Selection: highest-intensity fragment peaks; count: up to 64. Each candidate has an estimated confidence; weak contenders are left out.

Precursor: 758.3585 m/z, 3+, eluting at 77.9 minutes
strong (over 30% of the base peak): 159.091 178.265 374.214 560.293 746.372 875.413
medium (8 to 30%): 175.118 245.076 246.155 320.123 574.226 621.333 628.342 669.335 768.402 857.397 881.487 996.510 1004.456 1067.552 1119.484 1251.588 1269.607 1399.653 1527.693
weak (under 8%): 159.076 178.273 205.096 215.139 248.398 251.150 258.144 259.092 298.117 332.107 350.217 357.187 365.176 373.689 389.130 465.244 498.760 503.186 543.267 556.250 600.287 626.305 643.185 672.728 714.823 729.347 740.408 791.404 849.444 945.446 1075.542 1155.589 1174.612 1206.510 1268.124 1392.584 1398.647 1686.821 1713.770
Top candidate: FGDVLHVIDASDEEWWQAR
Probability: 98%
Precursor mass error: -0.5 ppm | Share of listed intensity explained: 76% | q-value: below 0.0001 | Protein: Disks large homolog 4 (DLG4, A0A096P2M8) | Position in protein: 499-517
Ions assigned: internal-AS at 159.076; imm. W at 159.091; y1 at 175.118; b2 at 205.096; internal-DE at 245.076; y2 at 246.155; internal-LH at 251.150; internal-EE at 259.092; b3 at 320.123; internal-SDE at 332.107; internal-VLH at 350.217; y3-NH3 at 357.187; y5-NH3 2+ at 365.176; y5 2+ at 373.689; y3 at 374.214; internal-DASD at 389.130; internal-DVLH at 465.244; b9 2+ at 498.760; y4-NH3 at 543.267; y4 at 560.293; b12-H2O 2+ at 626.305; b6 at 669.335; y5-NH3 at 729.347; a7 at 740.408; y5 at 746.372; b7 at 768.402; b15 2+ at 857.397; y6 at 875.413; b8 at 881.487; b9 at 996.510; y7 at 1004.456; b10 at 1067.552; y8 at 1119.484; y9 at 1206.510; b12-H2O at 1251.588; b12 at 1269.607; y11 at 1392.584; b13 at 1398.647; b13 isotope at 1399.653; b14 at 1527.693; b15 at 1713.770

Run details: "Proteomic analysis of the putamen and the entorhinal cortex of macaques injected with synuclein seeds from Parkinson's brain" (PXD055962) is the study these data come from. The proteins were cleaved with trypsin. Run on Orbitrap Fusion Lumos, fragmented with HCD.